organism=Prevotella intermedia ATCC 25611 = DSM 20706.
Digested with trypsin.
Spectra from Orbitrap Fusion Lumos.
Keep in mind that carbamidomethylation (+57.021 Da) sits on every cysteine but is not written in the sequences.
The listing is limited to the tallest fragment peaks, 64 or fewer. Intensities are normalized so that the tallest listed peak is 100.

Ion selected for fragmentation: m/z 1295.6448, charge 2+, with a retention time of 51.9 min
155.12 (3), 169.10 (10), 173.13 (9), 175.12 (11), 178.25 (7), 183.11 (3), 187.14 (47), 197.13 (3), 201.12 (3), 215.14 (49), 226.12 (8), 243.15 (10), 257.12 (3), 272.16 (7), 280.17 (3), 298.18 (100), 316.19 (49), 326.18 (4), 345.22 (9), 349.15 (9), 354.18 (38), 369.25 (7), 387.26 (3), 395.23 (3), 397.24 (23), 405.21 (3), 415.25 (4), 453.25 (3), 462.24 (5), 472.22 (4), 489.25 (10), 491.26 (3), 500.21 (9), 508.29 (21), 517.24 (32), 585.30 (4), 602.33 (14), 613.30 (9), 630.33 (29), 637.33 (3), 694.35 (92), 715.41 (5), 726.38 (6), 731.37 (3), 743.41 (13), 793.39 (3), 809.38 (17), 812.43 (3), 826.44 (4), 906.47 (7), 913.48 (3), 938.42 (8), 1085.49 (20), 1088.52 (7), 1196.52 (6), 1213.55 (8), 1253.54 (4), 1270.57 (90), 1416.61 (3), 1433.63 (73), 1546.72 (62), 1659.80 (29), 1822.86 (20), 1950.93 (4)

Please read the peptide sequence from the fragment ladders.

The neutral mass is 2589.275 Da for the 2+ precursor at m/z 1295.6448.

y series, read from the C-terminus, beginning at water plus a proton (19.018):
y1 175.12: +156.10 = R
y3 345.22: +170.10 = a gap that fits A + V, or G + L/I (order open)
y4 508.29: +163.07 = Y
y5 637.33: +129.04 = E
y6 694.35: +57.02 = G
y7 809.38: +115.03 = D
y8 938.42: +129.04 = E
y9 1085.49: +147.07 = F
y10 1213.55: +128.06 = Q
y11 1270.57: +57.02 = G
y12 1433.63: +163.06 = Y
y13 1546.72: +113.09 = L/I
y14 1659.80: +113.08 = L/I
y15 1822.86: +163.06 = Y
y16 1950.93: +128.07 = Q
Last y ion to whole peptide (MH+): 639.35 = unidentified residues

The b series goes from the N-terminus, and its starting value is a proton (1.007):
b2 215.14: +214.13 = a gap that fits L/I + T (order open)
b3 316.19: +101.05 = T
b4 415.25: +99.06 = V

From b 415.25, y 1950.93 and the neutral mass: 225.11 = a gap that fits P + Q (order open)

Result: [gap 214.13]TV[gap 225.11]QYLLYGQFEDGEY[gap 170.10]R, incomplete where a mass is shown. Leu and Ile weigh the same, so both are written L.

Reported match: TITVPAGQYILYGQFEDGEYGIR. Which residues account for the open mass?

TI accounts for the 214.13 gap (calc. 214.132).
PAG accounts for the 225.11 gap (calc. 225.111).
GI accounts for the 170.10 gap (calc. 170.106).
Total: 2589.275 Da calculated, 2589.275 Da from the precursor.

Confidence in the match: high
Identified fragments: [(175.12, "y(1)"), (345.22, "y(3)"), (508.29, "y(4)"), (637.33, "y(5)"), (694.35, "y(6)"), (809.38, "y(7)"), (938.42, "y(8)"), (1085.49, "y(9)"), (1213.55, "y(10)"), (1270.57, "y(11)"), (1433.63, "y(12)"), (1546.72, "y(13)"), (1659.80, "y(14)"), (1822.86, "y(15)"), (1950.93, "y(16)"), (1088.52, "y(19)++"), (215.14, "b(2)"), (316.19, "b(3)"), (415.25, "b(4)"), (491.26, "y(4)-NH3"), (1196.52, "y(10)-NH3"), (1253.54, "y(11)-NH3"), (1416.61, "y(12)-NH3"), (197.13, "b(2)-H2O"), (298.18, "b(3)-H2O"), (397.24, "b(4)-H2O"), (913.48, "b(9)-H2O"), (187.14, "a(2)"), (387.26, "a(4)"), (169.10, "internal-PA"), (173.13, "internal-TV-CO"), (183.11, "internal-TV-H2O"), (201.12, "internal-TV"), (226.12, "internal-PAG"), (257.12, "internal-AGQ"), (349.15, "internal-GQY"), (354.18, "internal-PAGQ"), (405.21, "internal-QYI"), (462.24, "internal-GQYI"), (517.24, "internal-PAGQY"), (630.33, "internal-PAGQYI")]